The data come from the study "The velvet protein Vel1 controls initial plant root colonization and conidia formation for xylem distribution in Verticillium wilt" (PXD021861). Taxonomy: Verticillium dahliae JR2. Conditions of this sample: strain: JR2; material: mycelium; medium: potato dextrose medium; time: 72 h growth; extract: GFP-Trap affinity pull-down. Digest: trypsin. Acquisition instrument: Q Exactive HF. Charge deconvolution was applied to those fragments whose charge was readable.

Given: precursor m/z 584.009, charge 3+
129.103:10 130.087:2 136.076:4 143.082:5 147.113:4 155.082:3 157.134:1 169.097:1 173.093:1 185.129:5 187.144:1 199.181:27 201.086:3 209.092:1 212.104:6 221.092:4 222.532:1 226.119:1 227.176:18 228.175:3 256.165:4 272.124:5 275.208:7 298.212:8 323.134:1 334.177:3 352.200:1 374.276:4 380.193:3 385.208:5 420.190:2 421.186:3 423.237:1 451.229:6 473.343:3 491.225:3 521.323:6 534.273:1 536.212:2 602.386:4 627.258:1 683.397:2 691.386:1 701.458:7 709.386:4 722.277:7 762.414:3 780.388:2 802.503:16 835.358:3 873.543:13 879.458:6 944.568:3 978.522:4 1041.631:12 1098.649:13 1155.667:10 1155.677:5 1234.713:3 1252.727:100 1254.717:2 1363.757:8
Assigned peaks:
147.113,y1 +K
275.208,y2 +K
374.276,y3 +V
473.343,y4 +V
602.386,y5 +E
701.458,y6 +V
802.503,y7 +T
873.543,y8 +A
944.568,y9 +A
1041.631,y10 +P
521.323,y10 2+
1098.649,y11 +G
1155.677,y12 +G
1252.727,y13 +P
691.386,y14 2+ +E
762.414,y16 2+ +AA
227.176,b2 +IL
298.212,b3 +A
709.386,b8
129.103,y1-H2O
130.087,y1-NH3
1234.713,y13-H2O
1363.757,y14-H2O
199.181,a2
143.082,internal-AA
155.082,internal-PG
157.134,internal-LA-CO
169.097,internal-PA
173.093,internal-AT
185.129,internal-LA
201.086,internal-AE
212.104,internal-PGG
226.119,internal-GPA
256.165,internal-LAA
272.124,internal-AAE
380.193,internal-PGGPA
385.208,internal-LAAE
451.229,internal-PGGPAA
Likeliest peptide: ILAAEPGGPAATVEVVKK, probability 0.99
Modified residues: none | Molecular formula: C79H136N20O24 | Intensity explained: 83% | Bonds covered: 16 of 17 | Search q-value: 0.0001 | Protein: thioredoxin-dependent peroxiredoxin (BJF96_g2631, A0A2J8CB00) | Organism: Verticillium dahliae | Observed mass: 1749.005 Da | Order not shown by the fragments: none